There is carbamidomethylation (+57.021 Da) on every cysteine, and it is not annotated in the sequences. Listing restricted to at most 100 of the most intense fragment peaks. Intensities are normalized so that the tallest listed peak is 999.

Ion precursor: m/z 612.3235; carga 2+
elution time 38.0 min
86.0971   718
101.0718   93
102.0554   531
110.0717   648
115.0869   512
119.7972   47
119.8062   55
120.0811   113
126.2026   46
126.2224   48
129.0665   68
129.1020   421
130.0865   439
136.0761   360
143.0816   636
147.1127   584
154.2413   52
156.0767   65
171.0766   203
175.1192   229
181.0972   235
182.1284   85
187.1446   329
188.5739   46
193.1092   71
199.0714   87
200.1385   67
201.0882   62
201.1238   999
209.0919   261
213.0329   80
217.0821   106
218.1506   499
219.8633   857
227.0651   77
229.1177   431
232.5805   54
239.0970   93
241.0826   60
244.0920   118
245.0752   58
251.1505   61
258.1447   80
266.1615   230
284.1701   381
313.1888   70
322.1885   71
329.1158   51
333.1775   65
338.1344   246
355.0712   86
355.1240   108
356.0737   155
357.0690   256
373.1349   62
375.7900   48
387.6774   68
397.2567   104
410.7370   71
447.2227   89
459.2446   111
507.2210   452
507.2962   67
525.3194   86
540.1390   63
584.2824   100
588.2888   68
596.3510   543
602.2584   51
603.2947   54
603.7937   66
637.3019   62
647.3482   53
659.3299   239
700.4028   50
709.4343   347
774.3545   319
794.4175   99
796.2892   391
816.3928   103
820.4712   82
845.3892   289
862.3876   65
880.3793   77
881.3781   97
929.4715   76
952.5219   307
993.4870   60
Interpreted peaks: 147.1127 [y1], 284.1701 [y2], 397.2567 [y3], 525.3194 [y4], 596.3510 [y5], 709.4343 [y6], 952.5219 [y8], 143.0816 [b2], 129.1020 [y1-H2O], 130.0865 [y1-NH3], 266.1615 [y2-H2O], 820.4712 [y7-NH3], 410.7370 [y7-NH3^2], 115.0869 [a2], 313.1888 [int. QLA], 355.1240 [int. EDQ-H2O], 373.1349 [int. EDQ], 86.0971 [immonium L/I], 101.0718 [immonium Q], 102.0554 [immonium E], 110.0717 [immonium H]
Match: AAEDQLAQIHK
Conf.: very strong
PTMs: none; Elemental formula: C52H86N16O18; Monoisotopic mass: 1222.6306 Da; Precursor mass error: +1.5 ppm; Explained intensity: 40%; Bond coverage: 8 of 10; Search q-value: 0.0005; Protein: GH01576p (msk, Q86NK4); Species: Drosophila melanogaster; Precursor neutral mass: 1222.632 Da
Likely co-fragmented peptide: EPESSTDNEADAEHFR [z=3] - 175.1192 [y1], 322.1885 [y2], 459.2446 [y3], 588.2888 [y4], 659.3299 [y5], 774.3545 [y6], 845.3892 [y7]

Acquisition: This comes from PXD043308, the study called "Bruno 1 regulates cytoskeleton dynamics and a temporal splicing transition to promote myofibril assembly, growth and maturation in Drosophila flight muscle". This sample is of Drosophila melanogaster origin. Sample conditions: material: flight muscle. Protease: trypsin. MS instrument: Q Exactive HF | fragmentation: HCD.